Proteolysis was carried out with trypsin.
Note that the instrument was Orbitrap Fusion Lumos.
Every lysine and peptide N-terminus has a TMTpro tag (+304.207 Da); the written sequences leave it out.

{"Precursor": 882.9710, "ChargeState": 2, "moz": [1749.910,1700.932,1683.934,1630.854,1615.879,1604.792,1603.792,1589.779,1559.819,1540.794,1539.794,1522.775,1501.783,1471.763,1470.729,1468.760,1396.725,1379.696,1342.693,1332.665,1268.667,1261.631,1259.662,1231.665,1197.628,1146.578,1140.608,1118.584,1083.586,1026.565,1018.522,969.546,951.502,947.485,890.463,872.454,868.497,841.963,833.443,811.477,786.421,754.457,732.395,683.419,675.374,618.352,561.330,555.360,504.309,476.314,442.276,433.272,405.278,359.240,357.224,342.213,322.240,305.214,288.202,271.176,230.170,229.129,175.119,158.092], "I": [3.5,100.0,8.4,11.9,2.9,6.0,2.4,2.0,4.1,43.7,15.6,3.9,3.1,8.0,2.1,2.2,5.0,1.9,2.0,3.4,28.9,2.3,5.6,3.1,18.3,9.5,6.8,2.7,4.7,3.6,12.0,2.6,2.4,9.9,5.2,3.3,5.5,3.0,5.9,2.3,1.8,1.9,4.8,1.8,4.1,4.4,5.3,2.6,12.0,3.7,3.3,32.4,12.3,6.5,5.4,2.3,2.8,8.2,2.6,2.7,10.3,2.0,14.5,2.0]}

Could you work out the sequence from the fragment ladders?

The precursor ion at m/z 882.9710 carries charge 2+, so its neutral mass is 1763.927 Da.

Starting from water plus a proton (19.018), the y series reads from the C-terminus:
y1 175.119: +156.101 = R
y2 288.202: +113.083 = L/I
y3 359.240: +71.038 = A
y? 1261.631: +902.391 = unidentified residues
y? 1332.665: +71.034 = A
Interval from the last y ion to the full peptide (MH+): 432.27 = Q with the terminal +304.21

Reading the b ions from the N-terminus, with a proton (1.007) as the start:
b1 433.272: +432.265 = Q with the terminal +304.21
b2 504.309: +71.037 = A
b3 561.330: +57.021 = G
b4 618.352: +57.022 = G
b5 675.374: +57.022 = G
b6 732.395: +57.021 = G
b7 833.443: +101.048 = T
b8 890.463: +57.020 = G
b9 947.485: +57.022 = G
b10 1018.522: +71.037 = A
b11 1146.578: +128.056 = Q
b12 1259.662: +113.084 = L/I

Joining the ladders at b 1259.662 and y 359.240: 147.04 = M(+15.99)

The peptide matched here is QAGGGGTGGAQLM[Oxidation]ALR; its mass is calculated as 1763.927 Da. The steps do not tell L from I, so the letters chosen there are not shown by the ladders.

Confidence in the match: 99%
Labelled peaks:
ion	m/z
y1	175.119
y2	288.202
y3	359.240
y14	1261.631
y15	1332.665
b1	433.272
b2	504.309
b3	561.330
b4	618.352
b5	675.374
b6	732.395
b7	833.443
b8	890.463
b9	947.485
b10	1018.522
b11	1146.578
b12	1259.662
y1-NH3	158.092
y2-NH3	271.176
y3-NH3	342.213
y4-CH4SO	442.276
y5-CH4SO	555.360
y6-CH4SO	683.419
y7-CH4SO	754.457
y8-CH4SO	811.477
y9-CH4SO	868.497
y10-CH4SO	969.546
y11-CH4SO	1026.565
y12-CH4SO	1083.586
y13-CH4SO	1140.608
y14-CH4SO	1197.628
y15-CH4SO	1268.667
b8-H2O	872.454
b13-CH4SO	1342.693
a1	405.278
a2	476.314
a11	1118.584
a12	1231.665
intact tag	305.214